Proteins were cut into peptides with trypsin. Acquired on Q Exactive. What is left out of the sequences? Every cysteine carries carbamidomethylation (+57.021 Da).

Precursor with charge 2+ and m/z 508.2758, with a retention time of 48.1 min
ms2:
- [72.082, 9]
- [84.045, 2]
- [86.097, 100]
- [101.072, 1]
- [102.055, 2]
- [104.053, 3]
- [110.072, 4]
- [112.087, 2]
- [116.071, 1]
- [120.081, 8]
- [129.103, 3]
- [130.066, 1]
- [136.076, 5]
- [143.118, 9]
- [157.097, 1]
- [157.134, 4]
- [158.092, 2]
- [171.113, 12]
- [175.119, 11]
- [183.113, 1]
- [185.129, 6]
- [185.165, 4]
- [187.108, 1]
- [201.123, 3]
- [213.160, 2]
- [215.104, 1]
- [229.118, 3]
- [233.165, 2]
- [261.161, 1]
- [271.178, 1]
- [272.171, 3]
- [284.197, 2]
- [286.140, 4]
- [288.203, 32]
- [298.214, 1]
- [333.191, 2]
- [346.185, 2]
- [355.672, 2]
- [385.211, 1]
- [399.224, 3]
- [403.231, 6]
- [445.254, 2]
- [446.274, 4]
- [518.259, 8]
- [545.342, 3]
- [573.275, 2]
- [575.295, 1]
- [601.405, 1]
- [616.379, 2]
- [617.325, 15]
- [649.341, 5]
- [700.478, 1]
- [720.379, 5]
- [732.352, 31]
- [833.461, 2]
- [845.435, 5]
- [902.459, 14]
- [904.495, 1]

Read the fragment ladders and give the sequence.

From precursor m/z 508.2758 and charge 2+, the neutral mass comes to 1014.537 Da.

y ladder as read from the C-terminus, with water plus a proton (19.018) as the base:
y1 175.119: +156.101 = R
y2 288.203: +113.084 = L/I
y3 403.231: +115.028 = D
y4 518.259: +115.028 = D
y5 617.325: +99.066 = V
y6 732.352: +115.027 = D
y7 845.435: +113.083 = L/I
y8 902.459: +57.024 = G
What remains between the final y ion and the whole peptide (MH+)? 113.09 = L/I

The b series goes from the N-terminus, and its starting value is a proton (1.007):
b2 171.113: +170.106 = perhaps A + V, or G + L/I (order unknown)
b3 284.197: +113.084 = L/I
b4 399.224: +115.027 = D

Matched peptide: LGIDVDDLR. Calculated mass: 1014.535 Da. Caveat: nothing in these steps tells L from I.

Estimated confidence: very strong, 99%
Fragment annotation: immonium V 72.082, immonium L/I 86.097, immonium R-NH3 112.087, a2 143.118, y1-NH3 158.092, b2 171.113, y1 175.119, DV-CO internal 187.108, ID-CO internal 201.123, DV internal 215.104, ID internal 229.118, y2-NH3 271.178, b3 284.197, GID internal 286.140, y2 288.203, GIDV internal 385.211, b4 399.224, y3 403.231, y4 518.259, y5 617.325, y6 732.352, y7 845.435, y8 902.459